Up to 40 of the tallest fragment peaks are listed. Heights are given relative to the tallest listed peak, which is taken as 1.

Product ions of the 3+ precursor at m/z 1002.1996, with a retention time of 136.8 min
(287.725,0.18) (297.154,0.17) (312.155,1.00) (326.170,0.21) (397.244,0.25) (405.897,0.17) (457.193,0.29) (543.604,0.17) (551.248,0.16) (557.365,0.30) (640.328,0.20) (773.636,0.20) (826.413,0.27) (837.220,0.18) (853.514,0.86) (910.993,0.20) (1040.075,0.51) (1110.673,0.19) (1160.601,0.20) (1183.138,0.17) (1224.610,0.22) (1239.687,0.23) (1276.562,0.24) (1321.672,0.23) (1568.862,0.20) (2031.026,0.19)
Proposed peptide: PVDLSQWTGPLELTEVEEKPAQPLTVK (prob. 0.90)
Mods: none
Elemental formula: C136H218N32O44
Bond coverage: 9 of 26
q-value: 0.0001
Precursor neutral mass: 3003.577 Da
Residues the ladder does not order: P1-D3, L4-Q6, T8-L13, T14-V16, E18-K19, P20-A21, P23-K27
Interpreted peaks: [(297.154, "int(PAQ)"), (312.155, "b3"), (557.365, "y5"), (640.328, "b6"), (826.413, "b7"), (853.514, "y8"), (1110.673, "y10"), (1160.601, "b21^2"), (1183.138, "y21^2"), (1224.610, "b22^2"), (1239.687, "y11"), (1568.862, "y14")]

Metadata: The specimen is from Sparus aurata. Sample conditions: material: liver; trial: net handling; time: 45 days. Protein cleavage by trypsin. Data acquired on Q Exactive.